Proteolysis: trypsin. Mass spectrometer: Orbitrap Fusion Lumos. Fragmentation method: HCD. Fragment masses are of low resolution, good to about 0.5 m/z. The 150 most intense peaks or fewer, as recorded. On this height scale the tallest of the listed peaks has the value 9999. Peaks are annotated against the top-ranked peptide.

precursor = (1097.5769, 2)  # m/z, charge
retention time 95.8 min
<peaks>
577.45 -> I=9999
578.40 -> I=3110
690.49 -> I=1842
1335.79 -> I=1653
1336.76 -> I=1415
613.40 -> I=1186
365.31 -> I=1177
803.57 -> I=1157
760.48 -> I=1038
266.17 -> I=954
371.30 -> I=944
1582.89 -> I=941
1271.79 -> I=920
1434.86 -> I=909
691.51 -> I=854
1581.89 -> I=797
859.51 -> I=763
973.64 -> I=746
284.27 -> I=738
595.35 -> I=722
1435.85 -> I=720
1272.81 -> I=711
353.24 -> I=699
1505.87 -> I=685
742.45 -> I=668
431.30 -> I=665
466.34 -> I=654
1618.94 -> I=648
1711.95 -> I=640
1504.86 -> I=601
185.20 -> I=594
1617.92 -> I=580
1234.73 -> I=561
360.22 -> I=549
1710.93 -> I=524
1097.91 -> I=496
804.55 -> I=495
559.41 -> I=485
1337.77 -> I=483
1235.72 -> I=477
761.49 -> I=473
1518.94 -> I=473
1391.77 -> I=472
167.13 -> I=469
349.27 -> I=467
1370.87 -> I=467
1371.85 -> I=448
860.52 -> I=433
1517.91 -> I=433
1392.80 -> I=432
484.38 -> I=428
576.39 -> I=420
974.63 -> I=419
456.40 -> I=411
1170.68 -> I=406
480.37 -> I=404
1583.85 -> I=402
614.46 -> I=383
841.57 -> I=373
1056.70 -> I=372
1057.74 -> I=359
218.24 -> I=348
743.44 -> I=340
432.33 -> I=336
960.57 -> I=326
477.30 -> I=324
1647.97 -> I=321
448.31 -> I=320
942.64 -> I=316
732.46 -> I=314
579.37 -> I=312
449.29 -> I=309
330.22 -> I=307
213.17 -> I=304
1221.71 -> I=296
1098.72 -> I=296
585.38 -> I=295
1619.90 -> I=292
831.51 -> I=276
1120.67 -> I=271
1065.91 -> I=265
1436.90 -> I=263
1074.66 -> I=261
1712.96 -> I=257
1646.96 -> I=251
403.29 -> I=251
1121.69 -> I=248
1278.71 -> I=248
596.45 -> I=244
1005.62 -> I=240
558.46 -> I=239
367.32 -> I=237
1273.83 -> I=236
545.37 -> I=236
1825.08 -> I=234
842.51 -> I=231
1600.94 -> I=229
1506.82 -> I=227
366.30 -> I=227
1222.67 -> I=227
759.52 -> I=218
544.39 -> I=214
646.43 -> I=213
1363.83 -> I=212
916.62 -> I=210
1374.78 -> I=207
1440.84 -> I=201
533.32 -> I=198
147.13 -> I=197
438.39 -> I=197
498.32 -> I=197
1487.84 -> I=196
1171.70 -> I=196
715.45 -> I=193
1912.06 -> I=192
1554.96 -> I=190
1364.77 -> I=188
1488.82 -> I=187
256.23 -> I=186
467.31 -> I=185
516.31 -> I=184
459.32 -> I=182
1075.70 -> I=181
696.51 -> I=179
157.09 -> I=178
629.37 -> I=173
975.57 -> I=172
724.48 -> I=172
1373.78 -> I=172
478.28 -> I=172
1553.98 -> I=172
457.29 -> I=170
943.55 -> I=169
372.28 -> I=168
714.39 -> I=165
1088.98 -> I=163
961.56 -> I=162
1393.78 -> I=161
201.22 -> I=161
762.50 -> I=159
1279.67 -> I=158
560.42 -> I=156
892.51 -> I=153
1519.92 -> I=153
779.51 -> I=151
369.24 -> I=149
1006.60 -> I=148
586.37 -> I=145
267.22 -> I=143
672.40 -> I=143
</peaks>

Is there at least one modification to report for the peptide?
Modified: yes (oxidation on M11).

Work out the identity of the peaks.
167.13 (b2-H2O), 185.20 (b2), 218.24 (y2), 266.17 (b3-H2O), 284.27 (b3), 353.24 (b4-H2O), 365.31 (y3), 366.30 (y3 isotope), 371.30 (b4), 372.28 (b4 isotope), 456.40 (a5), 466.34 (b5-H2O), 467.31 (b5-H2O isotope), 480.37 (y4), 484.38 (b5), 559.41 (y5-H2O), 577.45 (y5), 578.40 (y5 isotope), 585.38 (a6), 595.35 (b6-H2O), 596.45 (b6-H2O isotope), 613.40 (b6), 614.46 (b6 isotope), 690.49 (y6), 691.51 (y6 isotope), 732.46 (a7), 742.45 (b7-H2O), 743.44 (b7-H2O isotope), 760.48 (b7), 761.49 (b7 isotope), 803.57 (y7), 804.55 (y7 isotope), 831.51 (a8), 841.57 (b8-H2O), 842.51 (b8-H2O isotope), 859.51 (b8), 860.52 (b8 isotope), 916.62 (y8), 942.64 (b9-H2O), 943.55 (b9-H2O isotope), 960.57 (b9), 961.56 (b9 isotope), 973.64 (y9), 974.63 (y9 isotope), 1005.62 (y18++), 1056.70 (b10-H2O), 1074.66 (b10), 1075.70 (b10 isotope), 1120.67 (y10), 1221.71 (b11), 1222.67 (b11 isotope), 1234.73 (y11), 1235.72 (y11 isotope), 1278.71 (b12), 1279.67 (b12 isotope), 1335.79 (y12), 1336.76 (y12 isotope), 1363.83 (a13), 1374.78 (b13-NH3), 1391.77 (b13), 1392.80 (b13 isotope), 1434.86 (y13), 1435.85 (y13 isotope), 1504.86 (b14), 1505.87 (b14 isotope), 1581.89 (y14), 1582.89 (y14 isotope), 1600.94 (b15-NH3), 1617.92 (b15), 1618.94 (b15 isotope), 1710.93 (y15), 1711.95 (y15 isotope)

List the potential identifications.
PSVSLEFVTNM(+15.99)GIIIPDFAK, probability 99%

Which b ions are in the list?
b2, b3, b4, b5, b6, b7, b8, b9, b10, b11, b12, b13, b14 and b15.

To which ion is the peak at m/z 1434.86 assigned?
mz=1434.86; ion=y13; description=the last 13 residues (VTNMGIIIPDFAK), charge 1+

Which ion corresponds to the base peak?
The peak at m/z 577.45 is the ion y5, which here means the last 5 residues (PDFAK), charge 1+.

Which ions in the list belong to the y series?
y2, y3, y4, y5, y6, y7, y8, y9, y10, y11, y12, y13, y14, y15 and y18.